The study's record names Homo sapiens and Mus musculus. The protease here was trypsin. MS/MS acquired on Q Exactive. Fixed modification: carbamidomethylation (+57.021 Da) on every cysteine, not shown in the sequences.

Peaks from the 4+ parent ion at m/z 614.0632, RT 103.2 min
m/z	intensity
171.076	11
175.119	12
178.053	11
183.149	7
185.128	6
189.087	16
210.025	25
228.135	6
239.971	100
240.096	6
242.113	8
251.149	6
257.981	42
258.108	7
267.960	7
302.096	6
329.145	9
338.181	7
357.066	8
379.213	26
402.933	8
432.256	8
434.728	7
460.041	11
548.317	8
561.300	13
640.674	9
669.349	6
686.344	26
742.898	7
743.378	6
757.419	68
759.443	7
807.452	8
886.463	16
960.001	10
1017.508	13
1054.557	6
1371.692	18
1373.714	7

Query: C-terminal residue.
Arginine, written R.

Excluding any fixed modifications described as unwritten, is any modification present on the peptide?
No modification to report.

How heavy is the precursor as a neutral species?
2452.224 Da, found by subtracting 1.00728 from the m/z and multiplying the difference by 4.

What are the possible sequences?
TSSATSPISHLPGSLMEPVEKER
Est. probability: 0.99
Could also be: -

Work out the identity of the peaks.
171.076 = b2-H2O, 175.119 = y1, 189.087 = b2, 242.113 = PGS internal, 251.149 = HL internal, 258.108 = b3-H2O, 329.145 = b4-H2O, 338.181 = ISH internal, 379.213 = y6^2, 432.256 = y3, 434.728 = y7-H2O^2, 548.317 = PISHL internal, 561.300 = y4, 669.349 = y18^3, 686.344 = y12^2, 742.898 = y13^2, 757.419 = y6, 886.463 = y7, 960.001 = y17^2, 1017.508 = y8, 1371.692 = y12

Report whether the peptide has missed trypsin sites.
1 skipped, after K21.

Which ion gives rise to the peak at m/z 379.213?
m/z 379.213 is due to y6^2, that is, the last 6 residues (PVEKER), charge 2+.